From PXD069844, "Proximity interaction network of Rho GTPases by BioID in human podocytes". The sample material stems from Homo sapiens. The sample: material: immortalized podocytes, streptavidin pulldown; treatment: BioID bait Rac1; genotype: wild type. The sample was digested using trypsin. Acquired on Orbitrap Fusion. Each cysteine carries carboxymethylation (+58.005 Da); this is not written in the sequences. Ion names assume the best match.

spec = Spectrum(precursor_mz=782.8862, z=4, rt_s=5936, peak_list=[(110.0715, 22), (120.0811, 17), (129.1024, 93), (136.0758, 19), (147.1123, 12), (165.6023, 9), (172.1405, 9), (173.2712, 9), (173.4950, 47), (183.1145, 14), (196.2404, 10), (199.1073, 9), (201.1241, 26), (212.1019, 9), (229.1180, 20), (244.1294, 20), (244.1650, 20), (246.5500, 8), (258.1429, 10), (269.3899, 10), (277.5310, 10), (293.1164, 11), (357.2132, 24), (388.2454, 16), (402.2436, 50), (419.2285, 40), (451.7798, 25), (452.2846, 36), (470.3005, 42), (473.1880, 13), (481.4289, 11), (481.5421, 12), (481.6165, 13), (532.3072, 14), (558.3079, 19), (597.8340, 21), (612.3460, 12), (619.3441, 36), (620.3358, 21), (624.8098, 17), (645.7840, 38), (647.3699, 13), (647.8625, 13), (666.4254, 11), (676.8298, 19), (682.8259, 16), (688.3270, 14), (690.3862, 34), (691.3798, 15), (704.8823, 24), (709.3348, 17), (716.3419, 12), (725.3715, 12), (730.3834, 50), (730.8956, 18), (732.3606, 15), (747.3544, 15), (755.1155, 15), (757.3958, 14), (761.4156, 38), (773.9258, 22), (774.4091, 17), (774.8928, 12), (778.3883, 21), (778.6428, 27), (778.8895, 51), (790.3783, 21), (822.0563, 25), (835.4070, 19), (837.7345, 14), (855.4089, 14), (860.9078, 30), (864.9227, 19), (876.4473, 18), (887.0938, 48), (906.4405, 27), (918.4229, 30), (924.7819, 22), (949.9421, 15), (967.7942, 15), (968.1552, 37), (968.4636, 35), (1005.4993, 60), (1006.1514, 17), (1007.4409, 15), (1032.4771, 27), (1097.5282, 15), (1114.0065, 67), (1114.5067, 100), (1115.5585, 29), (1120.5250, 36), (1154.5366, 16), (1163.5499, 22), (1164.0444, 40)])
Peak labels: 147.11: y1 +K | 419.23: y4 +GSQ | 532.31: y5 +L | 619.34: y6 +S | 690.39: y7 +A | 761.42: y8 +A | 876.45: y9 +D | 1005.50: y10 +E | 1120.53: y11 +D | 624.81: y12 2+ +K | 860.91: y16 2+ | 918.42: y17 2+ +D | 1032.48: y19 2+ +EV | 1114.01: y20 2+ +Y | 1163.55: y21 2+ +V | 887.09: y24 3+ +PVH | 924.78: y25 3+ +L | 229.12: b2 +LD | 357.21: b3 +K | 470.30: b4 +L | 666.43: b6 +PV | 402.24: b7 2+ +H | 451.78: b8 2+ +V | 597.83: b10 2+ +YE | 647.37: b11 2+ +V | 704.88: b12 2+ +D | 129.10: y1-H2O | 258.14: y2-NH3 | 1154.54: y21-H2O 2+ | 452.28: b4-H2O | 201.12: a2 | 778.39: precursor-H2O 4+ | 778.64: precursor-NH3 4+ | 244.13: int(DK) | 293.12: int(YE) | 473.19: int(EVDE) | 725.37: int(PVHVYE) | 110.07: imm. H | 136.08: imm. Y | 778.89: precursor-NH3 4+ iso1 | 1114.51: y20 2+ iso1 | 1164.04: y21 2+ iso1
Peptide call: LDKLPVHVYEVDEEVDKDEDAASLGSQK (almost certain)
Monoisotopic mass: 3127.5197 Da | Error: -1.3 ppm | Backbone bonds with an ion: 20 of 27 | From protein: Dedicator of cytokinesis protein 9 (DOCK9, Q9BZ29)